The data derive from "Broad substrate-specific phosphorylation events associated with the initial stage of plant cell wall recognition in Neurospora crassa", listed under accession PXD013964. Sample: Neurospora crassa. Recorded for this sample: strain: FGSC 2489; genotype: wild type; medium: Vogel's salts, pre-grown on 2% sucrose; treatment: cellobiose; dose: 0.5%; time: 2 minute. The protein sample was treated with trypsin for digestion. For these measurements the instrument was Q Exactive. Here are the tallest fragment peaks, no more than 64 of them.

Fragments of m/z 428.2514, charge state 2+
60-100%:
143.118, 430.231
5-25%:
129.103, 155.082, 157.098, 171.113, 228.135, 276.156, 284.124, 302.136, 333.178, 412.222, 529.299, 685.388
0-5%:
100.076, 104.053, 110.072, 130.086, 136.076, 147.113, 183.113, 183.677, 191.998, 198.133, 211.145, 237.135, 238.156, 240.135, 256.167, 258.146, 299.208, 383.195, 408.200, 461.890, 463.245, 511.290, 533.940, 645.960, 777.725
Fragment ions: 129.10 y1-H2O, 130.09 y1-NH3, 143.12 a2, 147.11 y1, 155.08 internal PG, 157.10 internal VG, 171.11 b2, 228.14 b3, 256.17 internal VGV, 258.15 y2-H2O, 276.16 y2, 284.12 internal PGE, 333.18 y3, 383.20 internal VPGE, 412.22 y4-H2O, 430.23 y4, 511.29 y5-H2O, 529.30 y5, 685.39 y7
Interpretation: AVGVVPGEK [99%]
Molecular formula: C38H66N10O12; Theoretical neutral mass: 854.4862 Da; Precursor error: +2.4 ppm; Share of listed intensity explained: 91%; Backbone bonds with an ion: 7 of 8; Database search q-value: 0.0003; Precursor neutral mass: 854.488 Da